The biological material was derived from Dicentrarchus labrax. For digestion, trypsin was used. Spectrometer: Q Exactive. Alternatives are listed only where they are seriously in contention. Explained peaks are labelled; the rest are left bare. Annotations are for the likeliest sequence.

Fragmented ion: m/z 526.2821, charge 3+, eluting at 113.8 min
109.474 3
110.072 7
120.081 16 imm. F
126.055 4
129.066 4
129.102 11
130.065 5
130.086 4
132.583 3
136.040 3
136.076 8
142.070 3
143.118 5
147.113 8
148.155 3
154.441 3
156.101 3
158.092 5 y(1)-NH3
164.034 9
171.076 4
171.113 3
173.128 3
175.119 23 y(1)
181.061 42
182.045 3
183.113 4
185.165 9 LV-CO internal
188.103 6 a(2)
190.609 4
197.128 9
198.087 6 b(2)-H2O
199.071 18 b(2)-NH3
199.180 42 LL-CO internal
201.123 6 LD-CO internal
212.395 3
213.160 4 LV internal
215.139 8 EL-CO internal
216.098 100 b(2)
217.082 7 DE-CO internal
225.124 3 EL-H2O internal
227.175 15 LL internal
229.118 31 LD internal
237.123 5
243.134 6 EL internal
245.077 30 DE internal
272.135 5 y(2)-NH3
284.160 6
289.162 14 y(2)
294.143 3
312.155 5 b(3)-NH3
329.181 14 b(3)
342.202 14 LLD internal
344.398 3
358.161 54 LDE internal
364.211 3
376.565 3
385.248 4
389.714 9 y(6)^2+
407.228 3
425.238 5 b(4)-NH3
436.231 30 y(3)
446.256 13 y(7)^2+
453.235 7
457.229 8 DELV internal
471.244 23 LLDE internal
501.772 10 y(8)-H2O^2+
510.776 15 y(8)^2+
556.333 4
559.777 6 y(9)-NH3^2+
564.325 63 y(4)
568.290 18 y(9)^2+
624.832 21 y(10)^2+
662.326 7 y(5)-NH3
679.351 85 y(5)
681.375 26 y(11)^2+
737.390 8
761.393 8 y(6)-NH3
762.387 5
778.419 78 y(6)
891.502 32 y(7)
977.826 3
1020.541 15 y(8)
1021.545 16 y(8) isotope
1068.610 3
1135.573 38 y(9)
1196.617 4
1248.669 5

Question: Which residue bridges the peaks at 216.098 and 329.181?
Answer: They sit 113.083 apart, and that matches leucine or isoleucine (L/I) (residue mass 113.084).

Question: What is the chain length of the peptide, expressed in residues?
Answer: It has 13 residues.

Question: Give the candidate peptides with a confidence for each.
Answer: SQLLDELVDKFNR
Chance of being right: 0.99